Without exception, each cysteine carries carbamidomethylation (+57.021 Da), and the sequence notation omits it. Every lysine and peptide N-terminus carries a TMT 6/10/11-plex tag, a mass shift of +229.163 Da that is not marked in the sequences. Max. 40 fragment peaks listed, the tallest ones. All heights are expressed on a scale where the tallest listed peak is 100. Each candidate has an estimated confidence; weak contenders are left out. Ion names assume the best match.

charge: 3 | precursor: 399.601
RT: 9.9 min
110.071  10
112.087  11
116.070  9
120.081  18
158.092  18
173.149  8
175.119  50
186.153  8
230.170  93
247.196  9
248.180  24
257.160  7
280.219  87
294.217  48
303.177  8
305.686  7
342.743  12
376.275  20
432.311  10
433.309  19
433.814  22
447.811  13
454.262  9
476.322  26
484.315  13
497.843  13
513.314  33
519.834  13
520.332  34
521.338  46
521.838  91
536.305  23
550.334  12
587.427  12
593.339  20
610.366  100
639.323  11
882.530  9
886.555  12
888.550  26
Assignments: 175.119 [y(1)], 303.177 [y(3)], 513.314 [y(5)], 257.160 [y(5)++], 610.366 [y(6)], 305.686 [y(6)++], 587.427 [b(1)], 294.217 [b(1)++], 342.743 [b(2)++], 447.811 [b(4)++], 476.322 [b(5)++], 158.092 [y(1)-NH3], 593.339 [y(6)-NH3], 112.087 [imm(R-NH3)], 230.170 [intact tag]
Sequence: KPPIGAR [confident, 99%]
Monoisotopic mass: 1195.7807 Da
Matched intensity: 45%
Protein match: Zinc finger domain-containing protein (CTHT_0036810, G0S7M0)
Location: 144-150
Measured neutral mass: 1195.781 Da

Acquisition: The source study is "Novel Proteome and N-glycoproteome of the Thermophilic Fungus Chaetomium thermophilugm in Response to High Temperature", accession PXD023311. Derived from Thermochaetoides thermophila. Conditions of this sample: strain: CGMCC 3.17990; material: mycelium; medium: CCM medium; time: 3 days growth; temperature: 30, 50 and 55 °C mixed in one TMT set; fraction: 18. Peptides were generated by digestion with trypsin. The fragmentation method was HCD, and the measurements were made on Q Exactive Plus.